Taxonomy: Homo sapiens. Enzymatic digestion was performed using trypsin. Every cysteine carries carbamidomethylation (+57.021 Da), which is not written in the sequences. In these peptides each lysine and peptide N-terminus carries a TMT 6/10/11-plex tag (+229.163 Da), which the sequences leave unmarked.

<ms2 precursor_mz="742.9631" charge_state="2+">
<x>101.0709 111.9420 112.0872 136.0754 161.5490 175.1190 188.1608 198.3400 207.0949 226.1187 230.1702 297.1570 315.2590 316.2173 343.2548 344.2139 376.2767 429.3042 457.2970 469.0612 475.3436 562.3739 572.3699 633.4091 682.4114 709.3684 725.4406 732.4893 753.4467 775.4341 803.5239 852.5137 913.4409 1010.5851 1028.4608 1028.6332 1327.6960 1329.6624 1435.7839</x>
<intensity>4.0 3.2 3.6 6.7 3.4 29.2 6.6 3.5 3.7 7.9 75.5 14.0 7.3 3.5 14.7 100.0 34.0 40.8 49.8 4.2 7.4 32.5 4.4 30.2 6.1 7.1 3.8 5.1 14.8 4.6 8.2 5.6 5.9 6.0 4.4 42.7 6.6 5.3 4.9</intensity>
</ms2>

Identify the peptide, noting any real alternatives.
NLPQAVASVK (high)

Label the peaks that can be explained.
376.28 (y1), 475.34 (y2), 562.37 (y3), 633.41 (y4), 732.49 (y5), 803.52 (y6), 1028.63 (y8), 344.21 (b1), 457.30 (b2), 682.41 (b4), 753.45 (b5), 852.51 (b6), 1010.59 (b8), 316.22 (a1), 429.30 (a2), 226.12 (internal PQ), 297.16 (internal PQA), 101.07 (Imm-Q), 230.17 (whole tag)